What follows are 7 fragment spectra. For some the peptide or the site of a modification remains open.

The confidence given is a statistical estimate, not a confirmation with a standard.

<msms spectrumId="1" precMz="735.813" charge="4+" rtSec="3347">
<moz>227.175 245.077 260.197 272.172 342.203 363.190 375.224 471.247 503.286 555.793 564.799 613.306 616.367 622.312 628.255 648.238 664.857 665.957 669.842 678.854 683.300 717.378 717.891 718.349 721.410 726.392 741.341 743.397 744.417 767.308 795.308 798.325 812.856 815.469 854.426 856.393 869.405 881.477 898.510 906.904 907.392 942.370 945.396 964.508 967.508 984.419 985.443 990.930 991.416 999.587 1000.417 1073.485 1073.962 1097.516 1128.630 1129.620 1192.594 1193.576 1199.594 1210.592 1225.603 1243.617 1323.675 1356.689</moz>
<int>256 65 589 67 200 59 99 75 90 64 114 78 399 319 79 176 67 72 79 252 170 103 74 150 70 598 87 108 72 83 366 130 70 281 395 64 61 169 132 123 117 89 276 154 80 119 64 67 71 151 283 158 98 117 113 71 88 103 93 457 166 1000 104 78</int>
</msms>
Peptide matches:
1. C[Carbamidomethyl]R[Methyl]DDSFFGETSHNYHKFDSEYER, 0.15
2. C[Carbamidomethyl]RDD[Methyl]SFFGETSHNYHKFDSEYER, 0.10
3. C[Carbamidomethyl]RD[Methyl]DSFFGETSHNYHKFDSEYER, 0.10
These differ only in where the modification sits.
Annotated peaks for the leading candidate: {"648.238": "b5", "665.957": "b16³⁺", "683.300": "y5", "767.308": "a6", "795.308": "b6", "798.325": "y6", "812.856": "y12²⁺", "906.904": "y14²⁺", "942.370": "b7", "945.396": "y7", "990.930": "y16-H2O²⁺", "991.416": "y16-NH3²⁺", "1073.485": "y8"}

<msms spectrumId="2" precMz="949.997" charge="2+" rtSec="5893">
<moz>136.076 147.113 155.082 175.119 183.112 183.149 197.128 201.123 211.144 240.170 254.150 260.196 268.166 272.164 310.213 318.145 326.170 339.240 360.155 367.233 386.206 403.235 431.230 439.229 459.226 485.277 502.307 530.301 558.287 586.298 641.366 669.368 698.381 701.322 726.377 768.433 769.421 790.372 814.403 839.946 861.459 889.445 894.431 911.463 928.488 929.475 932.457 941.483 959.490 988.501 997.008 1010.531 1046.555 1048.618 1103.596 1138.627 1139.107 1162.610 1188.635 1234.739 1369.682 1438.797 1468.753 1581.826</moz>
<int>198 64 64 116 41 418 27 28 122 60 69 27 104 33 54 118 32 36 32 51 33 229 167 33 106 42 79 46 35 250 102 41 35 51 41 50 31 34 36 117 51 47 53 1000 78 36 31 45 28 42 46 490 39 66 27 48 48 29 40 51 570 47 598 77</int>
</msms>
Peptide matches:
1. YGPIVD[Dehydrated]VYVPLDFYTR, 0.85
Calculated monoisotopic mass: 1897.9614 Da
Species: Homo sapiens
Annotated peaks: {"136.076": "imm. Y", "155.082": "internal-GP", "175.119": "y1", "183.149": "internal-PI-CO", "197.128": "internal-VP", "211.144": "internal-PI", "268.166": "internal-GPI", "310.213": "internal-PIV", "318.145": "b3", "326.170": "internal-PLD", "360.155": "internal-D[Dehydrated]VY", "367.233": "internal-GPIV", "403.235": "a4", "431.230": "b4", "439.229": "y3", "459.226": "internal-VD[Dehydrated]VY", "502.307": "a5", "530.301": "b5", "586.298": "y4", "701.322": "y5", "726.377": "b7", "814.403": "y6", "839.946": "y14²⁺", "889.445": "b8", "894.431": "y7-NH3", "911.463": "y7", "941.483": "p-NH3²⁺", "1010.531": "y8", "1369.682": "y11", "1468.753": "y12", "1581.826": "y13"}

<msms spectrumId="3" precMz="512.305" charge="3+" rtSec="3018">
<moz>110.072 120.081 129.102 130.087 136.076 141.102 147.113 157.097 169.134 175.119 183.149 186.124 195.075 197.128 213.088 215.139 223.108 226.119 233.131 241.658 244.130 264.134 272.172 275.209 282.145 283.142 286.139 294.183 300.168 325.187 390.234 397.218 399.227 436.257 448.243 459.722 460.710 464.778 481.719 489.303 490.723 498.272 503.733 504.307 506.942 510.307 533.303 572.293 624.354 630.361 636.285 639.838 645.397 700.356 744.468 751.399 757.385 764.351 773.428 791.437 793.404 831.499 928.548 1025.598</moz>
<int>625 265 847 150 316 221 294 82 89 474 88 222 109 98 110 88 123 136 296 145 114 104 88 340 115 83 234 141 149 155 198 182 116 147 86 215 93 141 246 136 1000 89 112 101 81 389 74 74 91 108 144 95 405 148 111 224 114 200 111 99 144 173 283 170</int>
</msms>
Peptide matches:
1. [Carbamidomethyl]-KNPLPPSVGVVDKK, 0.75
2. K[Carbamidomethyl]NPLPPSVGVVDKK, 0.15
These differ only in where the modification sits.
Species: Homo sapiens
Annotated peaks for the leading candidate: {"129.102": "y1-H2O", "130.087": "y1-NH3", "147.113": "y1", "186.124": "b1", "226.119": "internal-SVG-H2O", "244.130": "internal-SVG", "264.134": "internal-PPS-H2O", "272.172": "a2", "275.209": "y2", "282.145": "internal-PPS", "283.142": "b2-NH3", "300.168": "b2", "325.187": "internal-NPL", "390.234": "y3", "397.218": "b3", "464.778": "y9²⁺", "489.303": "y4", "504.307": "y10-H2O²⁺", "510.307": "b4", "645.397": "y6", "744.468": "y7", "773.428": "b7-H2O", "791.437": "b7", "831.499": "y8", "928.548": "y9", "1025.598": "y10"}

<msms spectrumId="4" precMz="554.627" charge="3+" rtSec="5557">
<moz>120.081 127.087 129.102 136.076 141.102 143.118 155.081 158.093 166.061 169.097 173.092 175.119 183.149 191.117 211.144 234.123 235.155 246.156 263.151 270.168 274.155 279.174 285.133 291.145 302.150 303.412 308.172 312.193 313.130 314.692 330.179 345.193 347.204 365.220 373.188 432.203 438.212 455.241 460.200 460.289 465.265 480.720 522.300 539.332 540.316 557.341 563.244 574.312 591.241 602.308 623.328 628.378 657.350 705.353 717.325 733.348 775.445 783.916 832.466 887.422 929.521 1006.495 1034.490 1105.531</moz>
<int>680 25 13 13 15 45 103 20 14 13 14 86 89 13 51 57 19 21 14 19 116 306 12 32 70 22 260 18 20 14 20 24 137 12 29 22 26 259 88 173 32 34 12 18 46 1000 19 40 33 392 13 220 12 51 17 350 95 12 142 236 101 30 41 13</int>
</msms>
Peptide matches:
1. [Carbamidomethyl]-LHFFMPGFAPLTAR, 0.55
2. LH[Carbamidomethyl]FFMPGFAPLTAR, 0.20
These differ only in where the modification sits.
Annotated peaks for the leading candidate: {"120.081": "imm. F", "127.087": "internal-PG-CO", "141.102": "internal-AP-CO", "143.118": "a1", "155.081": "internal-PG", "158.093": "y1-NH3", "169.097": "internal-AP", "173.092": "internal-TA", "175.119": "y1", "183.149": "internal-PL-CO", "211.144": "internal-PL", "246.156": "y2", "270.168": "y5-H2O²⁺", "279.174": "y5²⁺", "285.133": "internal-HF", "302.150": "internal-PGF", "308.172": "b2", "312.193": "internal-PLT", "314.692": "y6²⁺", "330.179": "y3-NH3", "347.204": "y3", "373.188": "internal-PGFA", "432.203": "internal-HFF", "455.241": "b3", "460.289": "y4", "465.265": "y9²⁺", "539.332": "y5-H2O", "540.316": "y5-NH3", "557.341": "y5", "563.244": "internal-HFFM", "574.312": "a4", "602.308": "b4", "628.378": "y6", "705.353": "a5", "733.348": "b5", "775.445": "y7", "832.466": "y8", "887.422": "b7", "929.521": "y9", "1006.495": "a8", "1034.490": "b8", "1105.531": "b9"}

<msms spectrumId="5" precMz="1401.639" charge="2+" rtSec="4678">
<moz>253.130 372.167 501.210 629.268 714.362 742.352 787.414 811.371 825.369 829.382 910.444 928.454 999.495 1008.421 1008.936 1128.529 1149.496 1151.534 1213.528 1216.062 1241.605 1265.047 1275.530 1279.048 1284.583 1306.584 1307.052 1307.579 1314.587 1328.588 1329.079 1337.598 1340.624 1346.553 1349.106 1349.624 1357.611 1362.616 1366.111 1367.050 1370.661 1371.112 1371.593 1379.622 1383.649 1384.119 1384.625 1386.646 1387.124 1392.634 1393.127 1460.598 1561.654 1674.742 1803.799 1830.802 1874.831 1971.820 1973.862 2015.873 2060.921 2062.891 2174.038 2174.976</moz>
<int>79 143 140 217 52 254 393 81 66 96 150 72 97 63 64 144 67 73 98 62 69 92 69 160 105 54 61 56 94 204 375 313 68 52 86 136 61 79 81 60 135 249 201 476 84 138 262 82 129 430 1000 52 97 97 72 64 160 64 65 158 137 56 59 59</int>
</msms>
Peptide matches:
1. AYHEQLTVAEITNAC[Carbamidomethyl]FEPANQMVK, carrying a potassium ion in place of a proton (+37.956 Da) at an undetermined site, 0.40
Annotated peaks: {"372.167": "b3", "501.210": "b4", "629.268": "b5", "714.362": "a6", "742.352": "b6", "787.414": "y7", "1149.496": "b20²⁺", "1151.534": "y20²⁺", "1213.528": "b21²⁺", "1216.062": "y21²⁺", "1279.048": "b22²⁺", "1284.583": "y22²⁺", "1328.588": "b23²⁺", "1329.079": "b23²⁺ 13C", "1357.611": "y23-NH3²⁺", "1366.111": "y23²⁺", "1392.634": "p-H2O²⁺", "1393.127": "p-NH3²⁺", "2015.873": "b17", "2060.921": "y18"}

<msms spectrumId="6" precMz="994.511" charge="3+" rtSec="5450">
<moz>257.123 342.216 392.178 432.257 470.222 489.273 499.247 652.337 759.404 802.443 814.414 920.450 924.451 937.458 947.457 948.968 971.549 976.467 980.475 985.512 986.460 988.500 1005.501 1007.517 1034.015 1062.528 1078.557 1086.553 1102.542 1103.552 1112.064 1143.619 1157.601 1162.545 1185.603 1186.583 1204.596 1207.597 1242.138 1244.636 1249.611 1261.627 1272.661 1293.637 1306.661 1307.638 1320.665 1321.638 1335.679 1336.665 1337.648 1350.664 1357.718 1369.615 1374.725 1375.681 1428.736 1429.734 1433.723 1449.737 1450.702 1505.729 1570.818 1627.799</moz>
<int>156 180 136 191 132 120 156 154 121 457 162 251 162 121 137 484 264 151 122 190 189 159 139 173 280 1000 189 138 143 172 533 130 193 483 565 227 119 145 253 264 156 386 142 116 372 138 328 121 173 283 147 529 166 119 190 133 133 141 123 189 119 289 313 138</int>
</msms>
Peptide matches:
1. AAGGIELFVGGIGPDGHIAFNE[Carbamidomethyl]PGSSLVSR, 0.75
Annotated peaks: {"257.123": "b4", "489.273": "internal-ELFV", "499.247": "b6", "759.404": "b8", "802.443": "y8", "814.414": "y15²⁺", "920.450": "y17²⁺", "948.968": "y18²⁺", "988.500": "y9", "1005.501": "y19²⁺", "1034.015": "y20²⁺", "1062.528": "y21²⁺", "1102.542": "y10", "1103.552": "y22-NH3²⁺", "1112.064": "y22²⁺", "1185.603": "y23²⁺", "1242.138": "y24²⁺", "1249.611": "y11", "1306.661": "y25²⁺", "1320.665": "y12", "1336.665": "b15-H2O", "1433.723": "y13", "1570.818": "y14", "1627.799": "y15"}

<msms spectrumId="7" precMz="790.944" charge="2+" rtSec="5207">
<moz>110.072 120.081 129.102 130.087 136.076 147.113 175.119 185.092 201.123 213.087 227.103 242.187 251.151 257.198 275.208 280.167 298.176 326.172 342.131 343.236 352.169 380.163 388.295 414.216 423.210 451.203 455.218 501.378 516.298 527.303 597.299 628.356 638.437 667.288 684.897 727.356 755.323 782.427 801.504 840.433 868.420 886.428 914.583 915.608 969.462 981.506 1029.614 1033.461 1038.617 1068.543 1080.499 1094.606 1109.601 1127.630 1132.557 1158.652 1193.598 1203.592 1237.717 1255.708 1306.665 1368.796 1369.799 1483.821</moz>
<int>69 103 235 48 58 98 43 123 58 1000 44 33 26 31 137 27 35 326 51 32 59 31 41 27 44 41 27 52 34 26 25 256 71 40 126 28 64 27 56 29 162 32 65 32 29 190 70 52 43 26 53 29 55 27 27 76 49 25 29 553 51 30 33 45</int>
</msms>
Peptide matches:
1. PDLPEDLYHLIKK, 0.99
Calculated monoisotopic mass: 1579.8610 Da
Species: Homo sapiens
Annotated peaks: {"110.072": "imm. H", "129.102": "y1-H2O", "130.087": "y1-NH3", "136.076": "imm. Y", "147.113": "y1", "185.092": "a2", "213.087": "b2", "227.103": "internal-PE", "242.187": "internal-IK", "251.151": "internal-HL", "257.198": "y2-H2O", "275.208": "y2", "298.176": "a3", "326.172": "b3", "342.131": "internal-PED", "388.295": "y3", "414.216": "internal-LYH", "455.218": "internal-DLPE", "501.378": "y4", "527.303": "internal-LYHL", "597.299": "b10²⁺", "628.356": "y10²⁺", "638.437": "y5", "667.288": "b6", "684.897": "y11²⁺", "782.427": "p-NH3²⁺", "801.504": "y6", "914.583": "y7", "1029.614": "y8", "1080.499": "b9", "1158.652": "y9", "1193.598": "b10", "1255.708": "y10", "1306.665": "b11", "1368.796": "y11", "1369.799": "y11 13C", "1483.821": "y12"}

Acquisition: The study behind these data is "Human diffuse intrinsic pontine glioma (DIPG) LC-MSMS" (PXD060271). The biological source of the sample is Homo sapiens. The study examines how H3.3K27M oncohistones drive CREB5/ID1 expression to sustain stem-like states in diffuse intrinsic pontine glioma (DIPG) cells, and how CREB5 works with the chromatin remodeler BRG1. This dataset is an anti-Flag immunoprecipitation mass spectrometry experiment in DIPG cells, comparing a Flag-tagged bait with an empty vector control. Sample details: material: cells; extract: anti-Flag immunoprecipitation. The protein sample was treated with trypsin for digestion. Peptides were fragmented with HCD and the spectra were recorded on Q Exactive HF.